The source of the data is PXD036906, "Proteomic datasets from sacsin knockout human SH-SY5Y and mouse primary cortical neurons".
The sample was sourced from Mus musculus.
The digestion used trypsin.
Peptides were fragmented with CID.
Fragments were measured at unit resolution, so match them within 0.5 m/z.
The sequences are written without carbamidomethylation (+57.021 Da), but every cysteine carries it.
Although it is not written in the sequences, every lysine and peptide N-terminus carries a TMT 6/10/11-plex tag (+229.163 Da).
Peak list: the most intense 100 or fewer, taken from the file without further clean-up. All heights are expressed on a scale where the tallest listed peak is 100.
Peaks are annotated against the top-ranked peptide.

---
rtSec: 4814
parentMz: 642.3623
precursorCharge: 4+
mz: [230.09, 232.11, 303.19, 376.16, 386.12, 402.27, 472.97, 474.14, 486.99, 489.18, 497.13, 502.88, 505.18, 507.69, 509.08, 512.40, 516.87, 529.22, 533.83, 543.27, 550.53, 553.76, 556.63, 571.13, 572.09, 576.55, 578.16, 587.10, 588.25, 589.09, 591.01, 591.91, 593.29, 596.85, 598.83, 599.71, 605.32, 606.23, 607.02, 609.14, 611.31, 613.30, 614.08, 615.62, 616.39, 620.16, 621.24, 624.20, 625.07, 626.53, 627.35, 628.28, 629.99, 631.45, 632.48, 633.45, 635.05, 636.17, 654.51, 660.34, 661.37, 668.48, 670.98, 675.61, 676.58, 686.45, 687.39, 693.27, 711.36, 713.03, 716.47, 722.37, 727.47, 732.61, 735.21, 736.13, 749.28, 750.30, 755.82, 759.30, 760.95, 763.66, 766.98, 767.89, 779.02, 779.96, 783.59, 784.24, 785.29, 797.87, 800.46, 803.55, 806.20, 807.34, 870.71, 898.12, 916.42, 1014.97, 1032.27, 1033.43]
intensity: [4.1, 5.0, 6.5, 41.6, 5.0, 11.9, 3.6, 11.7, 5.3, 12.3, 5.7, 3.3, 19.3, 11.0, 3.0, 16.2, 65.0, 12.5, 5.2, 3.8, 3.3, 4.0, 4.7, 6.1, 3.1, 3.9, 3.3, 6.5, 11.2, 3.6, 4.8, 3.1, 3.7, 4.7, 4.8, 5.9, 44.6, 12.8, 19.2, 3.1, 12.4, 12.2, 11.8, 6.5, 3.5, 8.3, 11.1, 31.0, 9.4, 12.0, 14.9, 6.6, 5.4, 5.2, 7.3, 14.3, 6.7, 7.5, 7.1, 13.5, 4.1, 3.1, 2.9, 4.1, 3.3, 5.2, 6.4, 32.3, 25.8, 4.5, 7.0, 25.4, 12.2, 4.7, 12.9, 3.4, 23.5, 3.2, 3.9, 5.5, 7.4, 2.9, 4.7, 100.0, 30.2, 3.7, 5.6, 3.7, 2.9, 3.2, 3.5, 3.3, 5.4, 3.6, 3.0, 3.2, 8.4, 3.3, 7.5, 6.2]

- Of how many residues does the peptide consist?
  It has 20 residues.

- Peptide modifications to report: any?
  Modifications to report: none.

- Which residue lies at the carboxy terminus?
  Arginine (R).

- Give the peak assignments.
  232.11 (y2), 303.19 (y3), 402.27 (y4), 489.18 (y5), 507.69 (y10-H2O(2+)), 516.87 (y10(2+)), 588.25 (y6), 589.09 (y6 M+1), 711.36 (b9(2+)), 735.21 (y7), 736.13 (y7 M+1), 767.89 (b10(2+)), 916.42 (b13(2+))

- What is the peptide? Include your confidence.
  1. IKAEYEGDGIPTVFVSVAGR: 0.99

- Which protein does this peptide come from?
  Bifunctional phosphoribosylaminoimidazole carboxylase/phosphoribosylaminoimidazole succinocarboxamide synthetase (Paics, Q9DCL9), residues 312 to 331.